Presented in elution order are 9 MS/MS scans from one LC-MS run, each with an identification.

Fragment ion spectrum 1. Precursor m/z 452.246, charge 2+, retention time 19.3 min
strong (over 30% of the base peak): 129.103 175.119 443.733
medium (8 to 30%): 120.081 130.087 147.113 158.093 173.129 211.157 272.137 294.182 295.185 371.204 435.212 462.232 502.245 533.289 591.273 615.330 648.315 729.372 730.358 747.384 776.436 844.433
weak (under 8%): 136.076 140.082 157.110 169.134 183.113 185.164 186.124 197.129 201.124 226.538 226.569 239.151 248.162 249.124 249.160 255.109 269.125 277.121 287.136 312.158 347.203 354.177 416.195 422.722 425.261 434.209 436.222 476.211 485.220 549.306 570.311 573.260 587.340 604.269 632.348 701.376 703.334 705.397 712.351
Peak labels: [(175.119, "y1+ +R"), (533.289, "y4+ +MIN"), (648.315, "y5+ +D"), (747.384, "y6+ +V"), (371.204, "b3+ +RVD"), (502.245, "b4+ +M"), (615.330, "b5+ +I"), (729.372, "b6+ +N"), (157.110, "y1-H2O+"), (158.093, "y1-NH3+"), (272.137, "y2-NH3+"), (730.358, "y6-NH3+"), (239.151, "b2-NH3+"), (354.177, "b3-NH3+"), (485.220, "b4-NH3+"), (712.351, "b6-NH3+"), (701.376, "a6+"), (443.733, "precursor-NH3++")]
Match: RVDMINR (confidence 99%)

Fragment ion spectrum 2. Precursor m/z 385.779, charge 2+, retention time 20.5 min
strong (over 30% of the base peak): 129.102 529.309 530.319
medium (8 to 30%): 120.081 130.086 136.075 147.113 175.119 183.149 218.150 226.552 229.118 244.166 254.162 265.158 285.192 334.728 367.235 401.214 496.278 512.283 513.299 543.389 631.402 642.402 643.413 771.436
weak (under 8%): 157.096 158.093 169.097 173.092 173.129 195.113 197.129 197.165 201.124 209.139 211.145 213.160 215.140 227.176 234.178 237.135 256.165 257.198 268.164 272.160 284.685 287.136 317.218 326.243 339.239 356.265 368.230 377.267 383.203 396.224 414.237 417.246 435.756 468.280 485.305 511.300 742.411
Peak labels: [(147.113, "y1+ +K"), (218.150, "y2+ +A"), (317.218, "y3+ +V"), (543.389, "y5+ +LI"), (129.102, "y1-H2O+"), (130.086, "y1-NH3+"), (201.124, "y2-NH3+"), (211.145, "b2-NH3+"), (377.267, "precursor-NH3++")]
Match: KVLIVAK (confidence 90%)
Probable co-eluting peptide: KGVVEIPREK, 3+, precursor 385.57. Ions: b3+ 285.192, b5+ 513.299, y4+ 529.309, y6+ 771.436

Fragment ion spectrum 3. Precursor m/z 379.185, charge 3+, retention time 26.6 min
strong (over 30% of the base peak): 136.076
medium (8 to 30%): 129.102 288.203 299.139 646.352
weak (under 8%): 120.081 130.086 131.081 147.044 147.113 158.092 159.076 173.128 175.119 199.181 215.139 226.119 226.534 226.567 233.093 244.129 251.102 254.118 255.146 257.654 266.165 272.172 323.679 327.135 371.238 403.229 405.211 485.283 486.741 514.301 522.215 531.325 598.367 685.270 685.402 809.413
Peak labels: [(175.119, "y1+ +R"), (288.203, "y2+ +I"), (403.229, "y3+ +D"), (531.325, "y4+ +K"), (266.165, "y4++"), (646.352, "y5+ +D"), (323.679, "y5++"), (809.413, "y6+ +Y"), (405.211, "y6++"), (486.741, "y7++ +Y"), (327.135, "b2+ +YY"), (158.092, "y1-NH3+"), (514.301, "y4-NH3+"), (257.654, "y4-NH3++"), (299.139, "a2+"), (244.129, "internal DK"), (522.215, "internal YDKD"), (136.076, "imm(Y)")]
Match: YYYDKDIR (confidence 99%)
Probable co-eluting peptide: ASLNVPR, 2+, precursor 378.72. Ions: b2+ 159.076, y2+ 272.172, y3+ 371.238, y4+ 485.283, y5+ 598.367, y6+ 685.402

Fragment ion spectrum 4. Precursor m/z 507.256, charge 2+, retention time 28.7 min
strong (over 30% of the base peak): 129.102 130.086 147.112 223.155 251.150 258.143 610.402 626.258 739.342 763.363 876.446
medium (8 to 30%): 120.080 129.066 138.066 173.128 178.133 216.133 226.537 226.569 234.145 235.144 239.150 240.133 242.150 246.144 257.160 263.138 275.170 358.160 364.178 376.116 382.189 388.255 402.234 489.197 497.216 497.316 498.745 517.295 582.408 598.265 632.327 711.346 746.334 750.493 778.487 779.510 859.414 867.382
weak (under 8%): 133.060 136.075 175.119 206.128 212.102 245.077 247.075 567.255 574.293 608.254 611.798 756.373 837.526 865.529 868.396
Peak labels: [(147.112, "y1+ +K"), (275.170, "y2+ +Q"), (388.255, "y3+ +L"), (517.295, "y4+ +E"), (632.327, "y5+ +D"), (763.363, "y6+ +M"), (876.446, "y7+ +L"), (251.150, "b2+ +HL"), (382.189, "b3+ +M"), (497.216, "b4+ +D"), (626.258, "b5+ +E"), (739.342, "b6+ +L"), (129.102, "y1-H2O+"), (130.086, "y1-NH3+"), (257.160, "y2-H2O+"), (258.143, "y2-NH3+"), (746.334, "y6-NH3+"), (859.414, "y7-NH3+"), (364.178, "b3-H2O+"), (223.155, "a2+"), (598.265, "a5+"), (711.346, "a6+"), (498.745, "precursor-NH3++"), (242.150, "internal LQ"), (245.077, "internal DE"), (247.075, "internal MD"), (358.160, "internal DEL"), (376.116, "internal MDE"), (489.197, "internal LMDE")]
Match: HLMDELQK (confidence 99%)
Probable co-eluting peptide: RIINIPASK, 2+, precursor 506.32. Ions: y2+ 234.145, y4+ 402.234, b4+ 497.316, b5+ 610.402, b7+ 778.487

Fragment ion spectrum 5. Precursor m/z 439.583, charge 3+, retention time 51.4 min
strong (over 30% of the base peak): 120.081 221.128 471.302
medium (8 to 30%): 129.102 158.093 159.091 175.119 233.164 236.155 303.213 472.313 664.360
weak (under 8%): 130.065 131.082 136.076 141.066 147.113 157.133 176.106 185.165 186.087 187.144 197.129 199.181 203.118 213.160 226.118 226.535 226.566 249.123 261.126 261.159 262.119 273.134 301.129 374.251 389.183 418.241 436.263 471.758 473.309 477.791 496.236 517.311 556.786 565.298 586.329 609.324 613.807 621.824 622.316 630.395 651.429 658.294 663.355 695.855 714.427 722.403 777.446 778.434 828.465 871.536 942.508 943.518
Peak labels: [(175.119, "y1+ +R"), (303.213, "y2+ +K"), (418.241, "y3+ +D"), (517.311, "y4+ +V"), (630.395, "y5+ +L"), (871.536, "y7+ +QL"), (186.087, "b2+ +NA"), (158.093, "a2+")]
Match: NAIM[+15.9949]QLLVDKR (confidence 90%)

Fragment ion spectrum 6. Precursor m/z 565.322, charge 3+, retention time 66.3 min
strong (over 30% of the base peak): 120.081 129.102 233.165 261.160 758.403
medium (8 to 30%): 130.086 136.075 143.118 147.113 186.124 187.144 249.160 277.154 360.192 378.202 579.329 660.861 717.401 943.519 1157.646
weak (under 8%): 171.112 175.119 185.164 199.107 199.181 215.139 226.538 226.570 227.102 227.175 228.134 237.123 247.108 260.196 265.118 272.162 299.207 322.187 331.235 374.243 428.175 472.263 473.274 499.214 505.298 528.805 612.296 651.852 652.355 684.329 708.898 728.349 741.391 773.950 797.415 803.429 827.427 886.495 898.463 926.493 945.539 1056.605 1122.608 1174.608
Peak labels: [(147.113, "y1+ +K"), (260.196, "y2+ +L"), (331.235, "y3+ +A"), (758.403, "y7+"), (886.495, "y8+ +K"), (943.519, "y9+ +G"), (472.263, "y9++"), (1056.605, "y10+ +L"), (528.805, "y10++"), (1157.646, "y11+ +T"), (579.329, "y11++"), (660.861, "y12++ +Y"), (717.401, "y13++ +L"), (773.950, "y14++ +L"), (261.160, "b2+ +FL"), (374.243, "b3+ +L"), (129.102, "y1-H2O+"), (130.086, "y1-NH3+"), (926.493, "y9-NH3+"), (651.852, "y12-H2O++"), (233.165, "a2+"), (143.118, "internal LG-CO"), (171.112, "internal LG"), (186.124, "internal GK"), (187.144, "internal TL-CO"), (199.181, "internal LL-CO"), (215.139, "internal TL"), (227.175, "internal LL"), (237.123, "internal YT-CO"), (247.108, "internal YT-H2O"), (249.160, "internal LY-CO"), (265.118, "internal YT"), (272.162, "internal TLG"), (277.154, "internal LY"), (299.207, "internal LGK"), (360.192, "internal LYT-H2O"), (378.202, "internal LYT"), (428.175, "internal PSNE"), (499.214, "internal PSNEA"), (612.296, "internal PSNEAL"), (120.081, "imm(F)"), (136.075, "imm(Y)"), (652.355, "y12-H2O++ M+1")]
Match: FLLYTLGKPSNEALK (confidence 99%)

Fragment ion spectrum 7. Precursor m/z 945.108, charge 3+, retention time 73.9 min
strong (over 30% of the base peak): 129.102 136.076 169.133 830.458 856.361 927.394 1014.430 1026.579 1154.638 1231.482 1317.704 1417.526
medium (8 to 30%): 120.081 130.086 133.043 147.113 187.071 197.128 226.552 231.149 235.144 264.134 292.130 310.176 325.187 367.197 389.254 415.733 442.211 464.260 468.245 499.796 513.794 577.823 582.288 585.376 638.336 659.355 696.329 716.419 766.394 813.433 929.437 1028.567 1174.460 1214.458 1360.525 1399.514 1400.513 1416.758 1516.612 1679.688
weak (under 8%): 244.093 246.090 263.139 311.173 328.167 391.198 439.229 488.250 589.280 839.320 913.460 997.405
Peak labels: [(147.113, "y1+ +K"), (310.176, "y2+ +Y"), (367.197, "y3+ +G"), (468.245, "y4+ +T"), (582.288, "y5+ +N"), (696.329, "y6+ +N"), (856.361, "y7+ +C[+57.0215]"), (927.394, "y8+ +A"), (1014.430, "y9+ +S"), (1174.460, "y10+ +C[+57.0215]"), (1231.482, "y11+ +G"), (1360.525, "y12+ +E"), (1516.612, "y14+ +VG"), (1679.688, "y15+ +Y"), (389.254, "b3+ +KLF"), (585.376, "b5+ +PV"), (716.419, "b6+ +M"), (830.458, "b7+ +N"), (415.733, "b7++"), (464.260, "b8++ +P"), (1026.579, "b9+ +V"), (513.794, "b9++"), (1154.638, "b10+ +Q"), (577.823, "b10++"), (1317.704, "b11+ +Y"), (659.355, "b11++"), (1416.758, "b12+ +V"), (129.102, "y1-H2O+"), (130.086, "y1-NH3+"), (997.405, "y9-NH3+"), (1214.458, "y11-NH3+"), (1400.513, "y13-NH3+"), (235.144, "b4-NH3++"), (813.433, "b7-NH3+"), (169.133, "internal PV-CO"), (187.071, "internal GE"), (197.128, "internal PV"), (244.093, "internal GEG"), (246.090, "internal MN"), (263.139, "internal YV"), (264.134, "internal QY-CO"), (292.130, "internal QY"), (311.173, "internal NPV"), (325.187, "internal PVQ"), (328.167, "internal PVM"), (391.198, "internal VQY"), (439.229, "internal NPVQ"), (442.211, "internal PVMN"), (488.250, "internal PVQY"), (638.336, "internal PVMNPV"), (120.081, "imm(F)"), (133.043, "imm(C(cam))"), (136.076, "imm(Y)")]
Match: KLFPVMNPVQYVGEGC[+57.0215]SAC[+57.0215]NNTGYK (confidence 99%)

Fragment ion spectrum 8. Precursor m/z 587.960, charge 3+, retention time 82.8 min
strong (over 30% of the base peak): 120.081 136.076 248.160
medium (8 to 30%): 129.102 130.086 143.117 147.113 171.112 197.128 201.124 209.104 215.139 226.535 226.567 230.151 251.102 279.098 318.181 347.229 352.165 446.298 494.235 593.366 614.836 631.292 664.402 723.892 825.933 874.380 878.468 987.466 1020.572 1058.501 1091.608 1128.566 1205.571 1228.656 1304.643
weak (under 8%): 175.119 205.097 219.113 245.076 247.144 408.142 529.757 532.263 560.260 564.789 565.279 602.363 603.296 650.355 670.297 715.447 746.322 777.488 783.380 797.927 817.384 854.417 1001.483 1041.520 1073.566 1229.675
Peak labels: [(175.119, "y1+ +R"), (878.468, "y7+"), (1041.520, "y8+ +Y"), (1128.566, "y9+ +S"), (564.789, "y9++"), (279.098, "b2+ +YD"), (408.142, "b3+ +E"), (251.102, "a2+"), (120.081, "imm(F)"), (136.076, "imm(Y)")]
Match: YDEIISYGEEFLKR (confidence 90%)
Probable co-eluting peptide: IGFFAHADQIAFVVTK, 3+, precursor 588.65. Ions: y1+ 147.113, b2+ 171.112, y2+ 248.160, b3+ 318.181, y3+ 347.229, y4+ 446.298, y5+ 593.366, y6+ 664.402, y7+ 777.488, b9+ 987.466, y9+ 1020.572, y10+ 1091.608

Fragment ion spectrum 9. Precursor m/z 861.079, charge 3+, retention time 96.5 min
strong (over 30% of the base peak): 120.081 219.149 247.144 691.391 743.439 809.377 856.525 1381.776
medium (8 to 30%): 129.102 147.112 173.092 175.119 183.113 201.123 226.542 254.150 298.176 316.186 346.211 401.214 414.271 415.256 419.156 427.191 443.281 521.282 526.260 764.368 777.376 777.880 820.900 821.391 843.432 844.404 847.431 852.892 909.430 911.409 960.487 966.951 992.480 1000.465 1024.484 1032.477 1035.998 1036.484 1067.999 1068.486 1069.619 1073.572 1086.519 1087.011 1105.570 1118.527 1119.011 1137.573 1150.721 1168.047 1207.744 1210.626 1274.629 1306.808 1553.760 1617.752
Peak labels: [(175.119, "y1+ +R"), (521.282, "y4+ +AFQ"), (911.409, "y7+ +M[+15.9949]QD"), (1024.484, "y8+ +L"), (1137.573, "y9+ +L"), (1274.629, "y10+ +H"), (1617.752, "y13+ +PMD"), (809.377, "y13++"), (852.892, "y14++ +S"), (966.951, "y16++ +DI"), (1032.477, "y17++ +M"), (1067.999, "y18++ +A"), (1118.527, "y19++ +T"), (1168.047, "y20++ +V"), (247.144, "b2+ +VF"), (346.211, "b3+ +V"), (764.368, "b7+"), (909.430, "b16++"), (960.487, "y8-CH4SO+"), (1073.572, "y9-CH4SO+"), (1210.626, "y10-CH4SO+"), (1553.760, "y13-CH4SO+"), (777.376, "y13-CH4SO++"), (820.900, "y14-CH4SO++"), (1000.465, "y17-CH4SO++"), (1086.519, "y19-CH4SO++"), (219.149, "a2+"), (173.092, "internal TA"), (183.113, "internal VT-H2O"), (201.123, "internal VT"), (298.176, "internal ISP"), (419.156, "internal TAMD"), (120.081, "imm(F)"), (777.880, "y13-CH4SO++ M+1")]
Match: VFVTAMDISPMDHLLM[+15.9949]QDAFQR (confidence 99%)

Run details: The sample was prepared from Fervidobacterium pennivorans DSM 9078. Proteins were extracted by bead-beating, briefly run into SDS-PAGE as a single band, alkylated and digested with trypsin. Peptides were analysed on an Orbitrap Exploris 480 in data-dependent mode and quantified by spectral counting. Recorded for this sample: strain: DSM 9078; genome: CP003260. The enzyme used for digestion was trypsin. Spectrometer: Orbitrap Exploris 480.